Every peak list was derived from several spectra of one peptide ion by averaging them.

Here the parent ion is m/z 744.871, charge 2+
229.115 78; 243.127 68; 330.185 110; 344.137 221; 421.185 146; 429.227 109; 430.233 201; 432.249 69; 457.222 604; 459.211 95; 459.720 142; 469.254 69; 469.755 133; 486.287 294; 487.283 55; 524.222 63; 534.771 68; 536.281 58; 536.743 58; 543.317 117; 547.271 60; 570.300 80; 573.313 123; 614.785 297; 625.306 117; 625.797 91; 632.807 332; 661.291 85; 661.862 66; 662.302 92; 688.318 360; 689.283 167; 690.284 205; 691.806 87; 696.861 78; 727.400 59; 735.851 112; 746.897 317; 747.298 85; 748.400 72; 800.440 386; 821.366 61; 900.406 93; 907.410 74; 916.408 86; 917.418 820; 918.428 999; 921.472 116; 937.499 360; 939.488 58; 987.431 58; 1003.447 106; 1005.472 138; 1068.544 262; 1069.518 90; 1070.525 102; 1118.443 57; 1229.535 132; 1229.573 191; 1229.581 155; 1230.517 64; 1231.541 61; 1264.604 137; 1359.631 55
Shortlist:
  IFC(cam)MHGGLSPELK (very high, 99%)
PTMs: carbamidomethylation on C3 | Calculated monoisotopic mass: 1487.7265 Da | Matched intensity: 30% | Residues the ladder does not order: G6-L8, P10-E11, L12-K13
Fragment matches:
ion	m/z
y8	800.440
y9	937.499
y12 2+	688.318
y11 2+	614.785
y4	486.287
y10	1068.544
b5	689.283
b3	421.185
b11	1229.535
y5	573.313
p-H2O 2+	735.851
b9	1003.447
b8	916.408
a5	661.291
y9 2+	469.254
y10 2+	534.771
y4 13C	487.283

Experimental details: Sampled organism(s): Zea mays. Fragment ions were generated by CID.